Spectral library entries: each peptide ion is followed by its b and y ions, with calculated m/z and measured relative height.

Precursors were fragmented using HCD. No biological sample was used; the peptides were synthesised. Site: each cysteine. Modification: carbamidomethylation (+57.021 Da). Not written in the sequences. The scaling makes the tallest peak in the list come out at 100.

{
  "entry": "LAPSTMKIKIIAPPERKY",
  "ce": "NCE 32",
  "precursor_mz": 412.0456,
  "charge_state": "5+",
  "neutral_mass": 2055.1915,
  "mass_to_charge": [182.081, 185.128, 199.111, 233.642, 310.176, 324.197, 346.690, 361.891, 395.216, 405.580, 423.265, 430.735, 466.277, 485.791, 487.277, 529.653, 542.333, 543.819, 563.336, 592.346, 595.320, 607.866, 624.697, 664.408, 692.373, 728.456, 789.425, 860.462, 970.575, 973.547, 1086.631],
  "intensity": [21, 24, 1, 5, 37, 1, 12, 1, 100, 2, 1, 12, 6, 7, 4, 1, 18, 4, 4, 10, 11, 3, 1, 5, 82, 2, 46, 14, 1, 5, 1],
  "assignment": ["y1", "b2", "y4(3+)", "y3(2+)", "y2", "b9(3+)", "y5(2+)", "b10(3+)", "y6(2+)", "y10(3+)", "b12(3+)", "y7(2+)", "y3", "b9(2+)", "y8(2+)", "y13(3+)", "b10(2+)", "y9(2+)", "y14(3+)", "y15(3+)", "y4", "y10(2+)", "y16(3+)", "y11(2+)", "y5", "y12(2+)", "y6", "y7", "b9", "y8", "y9"]
}

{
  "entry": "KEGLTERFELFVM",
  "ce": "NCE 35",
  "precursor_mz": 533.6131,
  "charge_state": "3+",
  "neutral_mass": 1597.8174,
  "mass_to_charge": [150.058, 249.127, 258.145, 315.166, 329.674, 428.250, 481.259, 545.780, 602.322, 658.341, 675.856, 725.390, 1090.553, 1203.637, 1350.705],
  "intensity": [100, 18, 4, 1, 1, 2, 1, 27, 56, 7, 67, 13, 4, 5, 3],
  "assignment": ["y1", "y2", "b2", "b3", "b6(2+)", "b4", "b8(2+)", "b9(2+)", "b10(2+)", "b6", "b11(2+)", "b12(2+)", "b9", "b10", "b11"]
}

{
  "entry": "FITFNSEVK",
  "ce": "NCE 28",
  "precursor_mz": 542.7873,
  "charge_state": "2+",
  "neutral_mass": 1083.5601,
  "mass_to_charge": [147.113, 246.181, 261.160, 362.207, 375.224, 412.711, 462.256, 469.253, 576.299, 623.319, 723.367, 824.415, 937.499],
  "intensity": [5, 4, 28, 6, 1, 4, 3, 2, 8, 1, 13, 100, 5],
  "assignment": ["y1", "y2", "b2", "b3", "y3", "y7(2+)", "y4", "y8(2+)", "y5", "b5", "y6", "y7", "y8"]
}

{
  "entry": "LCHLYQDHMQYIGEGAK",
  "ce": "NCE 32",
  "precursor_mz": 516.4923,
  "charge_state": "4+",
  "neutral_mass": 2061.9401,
  "mass_to_charge": [147.113, 206.094, 218.150, 231.121, 262.636, 274.122, 275.171, 287.663, 344.168, 356.496, 369.195, 400.176, 404.214, 408.197, 411.181, 442.862, 461.235, 465.711, 498.745, 524.265, 534.240, 567.274, 574.320, 597.282, 599.760, 624.788, 639.619, 650.626, 663.790, 687.328, 745.321, 770.348, 801.863, 815.387, 826.891, 830.374, 865.441, 923.406, 930.414, 996.482, 1067.473, 1133.541, 1198.513, 1326.572],
  "intensity": [17, 1, 6, 1, 1, 6, 29, 2, 1, 1, 1, 1, 7, 1, 17, 5, 100, 1, 1, 7, 22, 2, 13, 1, 17, 2, 1, 8, 68, 3, 17, 3, 1, 1, 2, 1, 2, 1, 3, 2, 2, 1, 2, 1],
  "assignment": ["y1", "b3(2+)", "y2", "y5(2+)", "b4(2+)", "b2", "y3", "y6(2+)", "b5(2+)", "b8(3+)", "y7(2+)", "b9(3+)", "y4", "b6(2+)", "b3", "b10(3+)", "y5", "b7(2+)", "y9(2+)", "b4", "b8(2+)", "y10(2+)", "y6", "y15(3+)", "b9(2+)", "y11(2+)", "b16(3+)", "y16(3+)", "b10(2+)", "b5", "b11(2+)", "y13(2+)", "b12(2+)", "b6", "y14(2+)", "b13(2+)", "y8", "b15(2+)", "b7", "y9", "b8", "y10", "b9", "b10"]
}